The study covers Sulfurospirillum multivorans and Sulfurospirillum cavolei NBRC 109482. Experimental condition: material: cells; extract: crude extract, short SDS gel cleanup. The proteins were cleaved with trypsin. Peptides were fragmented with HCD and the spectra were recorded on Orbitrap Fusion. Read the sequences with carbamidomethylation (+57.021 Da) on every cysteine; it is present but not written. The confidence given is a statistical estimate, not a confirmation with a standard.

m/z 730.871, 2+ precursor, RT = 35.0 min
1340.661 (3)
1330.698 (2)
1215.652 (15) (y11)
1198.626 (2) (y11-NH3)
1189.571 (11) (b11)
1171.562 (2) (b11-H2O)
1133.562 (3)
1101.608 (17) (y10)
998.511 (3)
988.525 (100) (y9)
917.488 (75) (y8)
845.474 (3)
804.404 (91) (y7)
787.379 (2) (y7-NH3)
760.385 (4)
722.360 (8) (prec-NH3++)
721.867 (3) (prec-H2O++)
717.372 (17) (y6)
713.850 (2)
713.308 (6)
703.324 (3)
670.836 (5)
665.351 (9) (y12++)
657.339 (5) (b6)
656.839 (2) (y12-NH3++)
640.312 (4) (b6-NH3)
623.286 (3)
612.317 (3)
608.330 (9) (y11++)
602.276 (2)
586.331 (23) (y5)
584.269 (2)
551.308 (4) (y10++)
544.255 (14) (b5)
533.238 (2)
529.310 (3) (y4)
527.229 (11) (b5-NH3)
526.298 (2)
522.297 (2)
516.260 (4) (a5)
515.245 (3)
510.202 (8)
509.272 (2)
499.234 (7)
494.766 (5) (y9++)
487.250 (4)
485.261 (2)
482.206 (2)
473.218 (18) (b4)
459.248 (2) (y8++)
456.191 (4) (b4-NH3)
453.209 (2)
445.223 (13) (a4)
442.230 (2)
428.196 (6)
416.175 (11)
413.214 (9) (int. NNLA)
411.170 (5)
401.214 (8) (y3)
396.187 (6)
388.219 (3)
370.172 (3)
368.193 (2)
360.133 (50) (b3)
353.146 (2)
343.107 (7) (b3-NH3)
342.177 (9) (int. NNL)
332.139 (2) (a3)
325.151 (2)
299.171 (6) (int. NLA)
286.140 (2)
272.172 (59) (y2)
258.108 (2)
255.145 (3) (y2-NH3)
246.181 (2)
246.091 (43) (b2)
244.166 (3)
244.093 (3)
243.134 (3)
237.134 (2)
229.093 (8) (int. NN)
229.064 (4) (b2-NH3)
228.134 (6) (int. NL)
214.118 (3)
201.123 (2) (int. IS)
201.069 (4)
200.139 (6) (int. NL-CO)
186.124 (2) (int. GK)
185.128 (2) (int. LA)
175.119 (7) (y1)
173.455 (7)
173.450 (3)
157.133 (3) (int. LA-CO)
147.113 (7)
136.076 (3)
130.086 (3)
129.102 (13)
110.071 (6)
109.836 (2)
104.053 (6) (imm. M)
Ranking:
#1 MNNLAISMGKEPR (0.99)
Modifications: none | Elemental formula: C60H105N19O19S2 | Calculated mass: 1459.7276 Da | Intensity explained: 79% | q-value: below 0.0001 | Species: Sulfurospirillum multivorans | Order not shown by the fragments: none